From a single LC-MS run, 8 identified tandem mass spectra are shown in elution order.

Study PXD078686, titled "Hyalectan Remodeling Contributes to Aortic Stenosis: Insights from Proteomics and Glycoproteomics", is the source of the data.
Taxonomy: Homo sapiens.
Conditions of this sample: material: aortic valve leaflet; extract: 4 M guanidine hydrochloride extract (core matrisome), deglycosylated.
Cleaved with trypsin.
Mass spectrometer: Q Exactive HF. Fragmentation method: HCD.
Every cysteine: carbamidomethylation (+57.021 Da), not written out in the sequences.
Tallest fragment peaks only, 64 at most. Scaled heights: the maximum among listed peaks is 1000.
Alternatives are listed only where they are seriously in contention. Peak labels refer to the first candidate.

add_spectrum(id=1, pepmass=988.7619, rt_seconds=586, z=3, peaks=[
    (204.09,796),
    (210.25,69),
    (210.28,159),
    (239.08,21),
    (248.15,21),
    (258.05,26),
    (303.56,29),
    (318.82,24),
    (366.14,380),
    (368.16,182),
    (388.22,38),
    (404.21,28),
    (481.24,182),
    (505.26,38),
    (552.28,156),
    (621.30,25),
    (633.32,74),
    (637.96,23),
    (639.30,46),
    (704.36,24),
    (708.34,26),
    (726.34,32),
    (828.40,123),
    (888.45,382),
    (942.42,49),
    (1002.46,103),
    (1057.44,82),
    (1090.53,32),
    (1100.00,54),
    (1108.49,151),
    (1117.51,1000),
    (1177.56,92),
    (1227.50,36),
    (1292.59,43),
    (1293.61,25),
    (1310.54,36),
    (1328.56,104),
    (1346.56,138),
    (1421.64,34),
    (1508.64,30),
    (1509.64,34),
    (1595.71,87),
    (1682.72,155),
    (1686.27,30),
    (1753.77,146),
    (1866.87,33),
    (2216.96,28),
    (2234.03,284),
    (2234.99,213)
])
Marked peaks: y3 +QEK 404.21, y4 +T 505.26, y5 +Q 633.32, y6 +A 704.36, y8 +PS 888.45, y10 +TT 1090.53, y11 +S 1177.56, y12 +D 1292.59, y13 +E 1421.64, y15 +SS 1595.71, y16 +S 1682.72, y17 +A 1753.77, y18 +L 1866.87, y19++ +H 1002.46, b3 +TEH 368.16, b4 +L 481.24, b5 +A 552.28, b6 +S 639.30, b7 +S 726.34, b9 +SE 942.42, b10 +D 1057.44, b13 +STT 1346.56, b6-H2O 621.30, b7-H2O 708.34, b12-H2O 1227.50, b13-H2O 1328.56, HexNAc 204.09, HexHexNAc 366.14, Y0++ 1117.51, Y0 2234.03
Potential peptides: {"TEHLASSSEDSTTPSAQTQEK, carrying O-linked sugar of composition HexNAc2Hex2 (+730.264 Da) at an undetermined site": 0.90}

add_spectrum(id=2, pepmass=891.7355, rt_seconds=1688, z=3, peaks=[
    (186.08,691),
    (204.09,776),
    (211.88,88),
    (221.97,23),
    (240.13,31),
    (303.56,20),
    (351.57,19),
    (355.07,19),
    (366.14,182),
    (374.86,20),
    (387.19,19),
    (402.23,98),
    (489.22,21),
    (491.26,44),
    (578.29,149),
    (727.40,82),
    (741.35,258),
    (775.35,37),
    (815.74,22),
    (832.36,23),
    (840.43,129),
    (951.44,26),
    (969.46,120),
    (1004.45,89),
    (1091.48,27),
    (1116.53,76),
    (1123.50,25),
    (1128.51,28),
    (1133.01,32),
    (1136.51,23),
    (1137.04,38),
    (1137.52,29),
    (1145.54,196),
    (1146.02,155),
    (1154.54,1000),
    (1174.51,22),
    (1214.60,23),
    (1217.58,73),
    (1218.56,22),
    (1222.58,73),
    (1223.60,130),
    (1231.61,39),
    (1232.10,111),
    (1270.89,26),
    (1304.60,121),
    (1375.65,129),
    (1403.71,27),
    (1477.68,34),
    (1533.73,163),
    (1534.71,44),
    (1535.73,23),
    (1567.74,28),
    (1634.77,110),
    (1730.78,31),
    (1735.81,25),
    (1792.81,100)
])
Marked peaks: y4 491.26, y5 +S 578.29, y6 +Y 741.35, y7 +V 840.43, y8 +E 969.46, y9 +F 1116.53, y10 +T 1217.58, y11 +S 1304.60, y12 +A 1375.65, y14 +GT 1533.73, y15 +T 1634.77, y16 +T 1735.81, y17 +G 1792.81, b3 +KEE 387.19, b7 775.35, b8 +G 832.36, b10 +TA 1004.45, b11 +S 1091.48, b15 1567.74, b16 +Y 1730.78, y8-H2O 951.44, b2-H2O 240.13, b12-H2O 1174.51, HexNAc-H2O 186.08, HexNAc 204.09, HexHexNAc 366.14, Y0++ 1154.54
Potential peptides: {"KEEEGTTGTASTFEVYSSTQR with O-linked sugar of composition HexNAc1Hex1 (+365.132 Da); the site is not settled": 0.90}

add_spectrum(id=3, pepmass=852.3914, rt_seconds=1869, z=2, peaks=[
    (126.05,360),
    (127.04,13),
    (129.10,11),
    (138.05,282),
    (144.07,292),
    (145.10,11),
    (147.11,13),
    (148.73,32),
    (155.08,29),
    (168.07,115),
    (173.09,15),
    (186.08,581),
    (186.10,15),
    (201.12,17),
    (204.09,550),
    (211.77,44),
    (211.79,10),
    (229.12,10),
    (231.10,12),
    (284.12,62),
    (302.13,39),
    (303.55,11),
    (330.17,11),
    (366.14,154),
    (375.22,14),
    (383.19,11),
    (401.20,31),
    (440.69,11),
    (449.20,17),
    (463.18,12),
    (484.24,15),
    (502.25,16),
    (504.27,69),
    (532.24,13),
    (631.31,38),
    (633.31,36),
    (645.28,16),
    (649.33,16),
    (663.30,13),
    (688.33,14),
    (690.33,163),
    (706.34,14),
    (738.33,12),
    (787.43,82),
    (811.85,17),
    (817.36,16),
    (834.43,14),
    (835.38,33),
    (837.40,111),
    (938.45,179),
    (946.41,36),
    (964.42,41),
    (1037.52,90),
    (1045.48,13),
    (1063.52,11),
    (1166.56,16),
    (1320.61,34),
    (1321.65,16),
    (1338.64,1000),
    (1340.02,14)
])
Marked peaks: y1 +K 147.11, y3 +VE 375.22, y4 +E 504.27, y5 +E 633.31, y6 +G 690.33, y7 +F 837.40, y8 +T 938.45, y9 +V 1037.52, y10 +E 1166.56, b2 +AT 173.09, b3 +E 302.13, b4 +V 401.20, b5 +T 502.25, b6 +F 649.33, b7 +G 706.34, b8 +E 835.38, b9 +E 964.42, y1-H2O 129.10, b2-H2O 155.08, b3-H2O 284.12, b4-H2O 383.19, b5-H2O 484.24, b6-H2O 631.31, b7-H2O 688.33, b8-H2O 817.36, b9-H2O 946.41, b10-H2O 1045.48, a2 145.10, HexNAc fragment 138.05, HexNAc fragment 144.07, HexNAc-2H2O 168.07, HexNAc-H2O 186.08, HexNAc 204.09, HexHexNAc 366.14, Y0 1338.64, int(VT) 201.12, int(EV) 229.12, int(TE) 231.10, int(TEV) 330.17, int(FGEE) 463.18
Potential peptides: {"ATEVTFGEEVEK with O-linked sugar of composition HexNAc1Hex1 (+365.132 Da); the site is not settled": 0.90}

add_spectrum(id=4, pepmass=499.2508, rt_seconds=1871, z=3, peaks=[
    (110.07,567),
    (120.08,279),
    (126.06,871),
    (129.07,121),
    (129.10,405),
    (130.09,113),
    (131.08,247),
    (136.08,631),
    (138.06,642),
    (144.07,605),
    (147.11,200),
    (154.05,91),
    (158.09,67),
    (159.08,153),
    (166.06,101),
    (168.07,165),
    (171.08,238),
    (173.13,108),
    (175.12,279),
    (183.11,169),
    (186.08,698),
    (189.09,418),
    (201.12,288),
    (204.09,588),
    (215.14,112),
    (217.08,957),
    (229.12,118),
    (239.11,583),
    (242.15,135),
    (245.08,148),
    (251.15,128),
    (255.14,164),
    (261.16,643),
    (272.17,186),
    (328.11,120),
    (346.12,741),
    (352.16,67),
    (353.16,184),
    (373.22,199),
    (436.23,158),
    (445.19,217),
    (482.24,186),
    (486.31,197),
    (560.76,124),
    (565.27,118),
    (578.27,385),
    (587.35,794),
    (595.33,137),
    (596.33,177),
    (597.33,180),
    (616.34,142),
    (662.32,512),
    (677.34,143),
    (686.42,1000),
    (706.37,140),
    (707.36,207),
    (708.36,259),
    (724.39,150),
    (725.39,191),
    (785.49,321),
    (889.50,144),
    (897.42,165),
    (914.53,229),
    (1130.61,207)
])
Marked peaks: y1 +R 175.12, y2 +P 272.17, y3 +T 373.22, y4 +L 486.31, y5 +T 587.35, y6 +V 686.42, y7 +V 785.49, y8 +E 914.53, b2 +TD 217.08, b3 +E 346.12, b4 +V 445.19, y1-NH3 158.09, y2-NH3 255.14, b3-H2O 328.11, a2 189.09, HexNAc fragment 138.06, HexNAc fragment 144.07, HexNAc-2H2O 168.07, HexNAc-H2O 186.08, HexNAc 204.09, Y0 1130.61, int(VT-CO) 173.13, int(VT-H2O) 183.11, int(VT) 201.12, int(TL) 215.14, int(EV) 229.12, int(DE) 245.08
Potential peptides: {"TDEVVTLTPR and O-linked sugar of composition HexNAc1Hex1 (+365.132 Da), position not fixed by the fragments": 0.90}

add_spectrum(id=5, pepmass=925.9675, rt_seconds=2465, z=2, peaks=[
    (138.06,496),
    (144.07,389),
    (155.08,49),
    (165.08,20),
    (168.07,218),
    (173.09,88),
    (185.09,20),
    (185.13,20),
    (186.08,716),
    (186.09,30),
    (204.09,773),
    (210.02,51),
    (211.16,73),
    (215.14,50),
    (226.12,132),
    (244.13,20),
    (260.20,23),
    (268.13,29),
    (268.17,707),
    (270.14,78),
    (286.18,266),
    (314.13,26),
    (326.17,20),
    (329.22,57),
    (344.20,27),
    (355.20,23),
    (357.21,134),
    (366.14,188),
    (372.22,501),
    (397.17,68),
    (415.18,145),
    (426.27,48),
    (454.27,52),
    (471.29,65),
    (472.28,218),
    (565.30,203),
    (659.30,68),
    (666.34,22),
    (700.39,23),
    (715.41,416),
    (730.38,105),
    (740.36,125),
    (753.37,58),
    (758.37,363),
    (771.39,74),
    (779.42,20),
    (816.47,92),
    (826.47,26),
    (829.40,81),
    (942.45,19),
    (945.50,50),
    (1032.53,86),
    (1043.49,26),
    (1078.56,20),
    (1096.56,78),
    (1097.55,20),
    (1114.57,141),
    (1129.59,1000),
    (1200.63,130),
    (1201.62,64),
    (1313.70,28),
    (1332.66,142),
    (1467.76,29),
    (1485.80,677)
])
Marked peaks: y3 +PQK 372.22, y4 +V 471.29, y6 +PF 715.41, y7 +T 816.47, y8 +E 945.50, y9 +S 1032.53, y10 +P 1129.59, y10++ 565.30, y11 +A 1200.63, y12 +L 1313.70, b2 +AT 173.09, b3 +L 286.18, b4 +A 357.21, b5 +P 454.27, b8 +SET 771.39, b11 +PFV 1114.57, y3-NH3 355.20, b2-H2O 155.08, b3-H2O 268.17, b8-H2O 753.37, b11-H2O 1096.56, a4 329.22, a5 426.27, HexNAc fragment 138.06, HexNAc fragment 144.07, HexNAc-2H2O 168.07, HexNAc-H2O 186.08, HexNAc 204.09, HexHexNAc 366.14, Y0 1485.80, int(PS) 185.09, int(LA) 185.13, int(TL) 215.14, int(PQ) 226.12, int(PSE) 314.13, int(PFV) 344.20, int(PSET) 415.18, int(PSETPF) 659.30
Potential peptides: {"ATLAPSETPFVPQK and O-linked sugar of composition HexNAc1Hex1 (+365.132 Da), position not fixed by the fragments": 0.90}

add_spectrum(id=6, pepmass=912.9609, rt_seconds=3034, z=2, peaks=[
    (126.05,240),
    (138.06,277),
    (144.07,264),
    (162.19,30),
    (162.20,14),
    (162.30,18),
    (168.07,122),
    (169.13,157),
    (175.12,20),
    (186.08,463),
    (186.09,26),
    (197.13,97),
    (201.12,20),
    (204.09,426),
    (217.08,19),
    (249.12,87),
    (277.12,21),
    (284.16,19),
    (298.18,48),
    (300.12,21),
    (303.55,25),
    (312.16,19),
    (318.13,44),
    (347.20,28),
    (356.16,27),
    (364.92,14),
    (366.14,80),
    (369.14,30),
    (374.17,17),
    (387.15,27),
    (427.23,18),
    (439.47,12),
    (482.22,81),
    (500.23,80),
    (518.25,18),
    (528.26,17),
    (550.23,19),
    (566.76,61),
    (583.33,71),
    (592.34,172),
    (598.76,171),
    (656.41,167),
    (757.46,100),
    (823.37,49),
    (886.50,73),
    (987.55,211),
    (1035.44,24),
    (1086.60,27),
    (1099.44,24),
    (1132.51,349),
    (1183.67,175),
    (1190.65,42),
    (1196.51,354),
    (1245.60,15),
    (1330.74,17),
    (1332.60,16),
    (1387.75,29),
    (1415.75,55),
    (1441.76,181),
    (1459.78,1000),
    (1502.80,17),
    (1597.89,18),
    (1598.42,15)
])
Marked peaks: y1 +R 175.12, y3 +TA 347.20, y6 +PLV 656.41, y7 +T 757.46, y8 +E 886.50, y9 +T 987.55, y10 +V 1086.60, y11 +P 1183.67, y11++ 592.34, y12 +F 1330.74, b2 +EF 277.12, b3 +P 374.17, y11-H2O++ 583.33, b3-H2O 356.16, a2 249.12, HexNAc fragment 138.06, HexNAc fragment 144.07, HexNAc-2H2O 168.07, HexNAc-H2O 186.08, HexNAc 204.09, HexHexNAc 366.14, Y0 1459.78, int(PV-CO) 169.13, int(PV) 197.13, int(VT) 201.12, int(PVT) 298.18, int(PVTET) 528.26
Potential peptides: {"EFPVTETPLVTAR + O-linked sugar of composition HexNAc1Hex1 (+365.132 Da) (site open)": 0.90}

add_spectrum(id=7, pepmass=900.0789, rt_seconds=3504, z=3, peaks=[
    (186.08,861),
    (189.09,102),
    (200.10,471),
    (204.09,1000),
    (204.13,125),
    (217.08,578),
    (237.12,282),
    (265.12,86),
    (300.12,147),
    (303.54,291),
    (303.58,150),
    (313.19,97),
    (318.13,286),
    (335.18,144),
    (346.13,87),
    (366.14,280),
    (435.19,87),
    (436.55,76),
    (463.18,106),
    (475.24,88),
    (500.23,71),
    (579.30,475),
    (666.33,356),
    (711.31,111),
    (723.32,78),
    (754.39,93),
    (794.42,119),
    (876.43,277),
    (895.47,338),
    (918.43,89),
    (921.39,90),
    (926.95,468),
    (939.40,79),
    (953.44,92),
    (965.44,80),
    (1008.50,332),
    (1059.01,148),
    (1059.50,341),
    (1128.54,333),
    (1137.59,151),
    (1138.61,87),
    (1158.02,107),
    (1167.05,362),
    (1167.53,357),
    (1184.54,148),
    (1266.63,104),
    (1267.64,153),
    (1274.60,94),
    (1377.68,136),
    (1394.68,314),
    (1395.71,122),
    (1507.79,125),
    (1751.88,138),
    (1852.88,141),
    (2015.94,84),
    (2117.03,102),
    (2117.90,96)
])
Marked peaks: y2 +GK 204.13, y3 +M 335.18, y5 +PF 579.30, y6 +S 666.33, y7 +K 794.42, y8 +T 895.47, y10 +EI 1137.59, y11 +E 1266.63, y12 +Q 1394.68, y13 +I 1507.79, y13++ 754.39, y15 +DE 1751.88, y15++ 876.43, y16 +T 1852.88, y16++ 926.95, y17 +Y 2015.94, y17++ 1008.50, y18 +T 2117.03, y18++ 1059.01, b2 +TD 217.08, b3 +T 318.13, b8 939.40, y12-NH3 1377.68, y16-NH3++ 918.43, b3-H2O 300.12, b4-H2O 463.18, b8-H2O 921.39, a2 189.09, HexNAc-H2O 186.08, HexNAc 204.09, HexHexNAc 366.14, Y0++ 1167.05, int(TY-CO) 237.12, int(TY) 265.12, int(KSP) 313.19, int(TDE) 346.13
Potential peptides: {"TDTYTDEIQEEITKSPFMGK, carrying O-linked sugar of composition HexNAc1Hex1 (+365.132 Da) at an undetermined site": 0.90}

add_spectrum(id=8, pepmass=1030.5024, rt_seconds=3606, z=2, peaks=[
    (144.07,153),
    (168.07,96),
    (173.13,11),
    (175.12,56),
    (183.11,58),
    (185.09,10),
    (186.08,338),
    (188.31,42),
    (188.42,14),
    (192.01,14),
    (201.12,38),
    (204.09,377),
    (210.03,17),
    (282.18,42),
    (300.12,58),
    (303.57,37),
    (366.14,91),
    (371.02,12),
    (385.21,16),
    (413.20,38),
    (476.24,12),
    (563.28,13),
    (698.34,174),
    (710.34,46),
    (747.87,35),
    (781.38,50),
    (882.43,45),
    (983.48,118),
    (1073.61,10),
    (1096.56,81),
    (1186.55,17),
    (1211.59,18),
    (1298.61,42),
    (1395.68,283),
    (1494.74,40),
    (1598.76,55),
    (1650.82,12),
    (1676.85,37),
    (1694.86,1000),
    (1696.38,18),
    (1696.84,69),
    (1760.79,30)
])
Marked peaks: y1 +R 175.12, y4 +SVD 476.24, y5 +S 563.28, y6 +F 710.34, y7 +A 781.38, y8 +T 882.43, y9 +T 983.48, y10 +I 1096.56, y11 +D 1211.59, y12 +S 1298.61, y13 +P 1395.68, y13++ 698.34, y14 +V 1494.74, y14++ 747.87, b2 +VT 201.12, b2-H2O 183.11, b3-H2O 282.18, a2 173.13, HexNAc fragment 144.07, HexNAc-2H2O 168.07, HexNAc-H2O 186.08, HexNAc 204.09, HexHexNAc 366.14, Y0 1694.86, int(PS) 185.09, int(TVPS) 385.21, int(PSDI) 413.20
Potential peptides: {"VTVPSDITTAFSSVDR with O-linked sugar of composition HexNAc1Hex1 (+365.132 Da); the site is not settled": 0.90}